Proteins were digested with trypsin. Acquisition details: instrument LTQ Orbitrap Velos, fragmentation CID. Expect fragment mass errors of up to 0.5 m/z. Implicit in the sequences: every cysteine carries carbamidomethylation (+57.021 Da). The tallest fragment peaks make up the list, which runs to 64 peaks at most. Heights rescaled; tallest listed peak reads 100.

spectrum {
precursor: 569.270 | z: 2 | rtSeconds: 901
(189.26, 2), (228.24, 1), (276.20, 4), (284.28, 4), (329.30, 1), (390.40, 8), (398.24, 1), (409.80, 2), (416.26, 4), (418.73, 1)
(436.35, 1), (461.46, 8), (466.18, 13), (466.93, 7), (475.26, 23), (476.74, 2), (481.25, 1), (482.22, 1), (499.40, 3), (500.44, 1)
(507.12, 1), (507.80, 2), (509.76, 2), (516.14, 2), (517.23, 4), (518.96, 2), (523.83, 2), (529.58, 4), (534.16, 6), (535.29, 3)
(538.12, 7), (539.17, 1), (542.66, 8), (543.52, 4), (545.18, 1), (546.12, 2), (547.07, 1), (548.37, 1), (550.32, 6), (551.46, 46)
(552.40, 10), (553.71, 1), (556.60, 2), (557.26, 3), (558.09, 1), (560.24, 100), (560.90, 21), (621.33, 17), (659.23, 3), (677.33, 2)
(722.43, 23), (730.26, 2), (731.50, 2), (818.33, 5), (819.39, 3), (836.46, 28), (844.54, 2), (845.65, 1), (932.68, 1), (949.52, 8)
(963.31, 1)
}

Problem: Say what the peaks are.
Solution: 276.20 -> y2, 390.40 -> y3, 461.46 -> y4, 621.33 -> y5, 722.43 -> y6, 836.46 -> y7, 949.52 -> y8, 475.26 -> y8++, 518.96 -> y9++, 416.26 -> b4, 517.23 -> b5, 677.33 -> b6, 818.33 -> y7-H2O, 284.28 -> b3-H2O, 499.40 -> b5-H2O, 560.24 -> parent-H2O++, 500.44 -> b5-H2O 13C

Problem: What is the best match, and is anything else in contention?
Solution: TSLNTCANTR
Reliability: 99%

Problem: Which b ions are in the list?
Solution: b4, b5 and b6.

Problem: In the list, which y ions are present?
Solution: y2, y3, y4, y5, y6, y7, y8 and y9.

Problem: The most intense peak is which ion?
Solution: Identity of m/z 560.24: parent-H2O++ - the whole peptide after loss of water.

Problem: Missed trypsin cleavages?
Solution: Zero.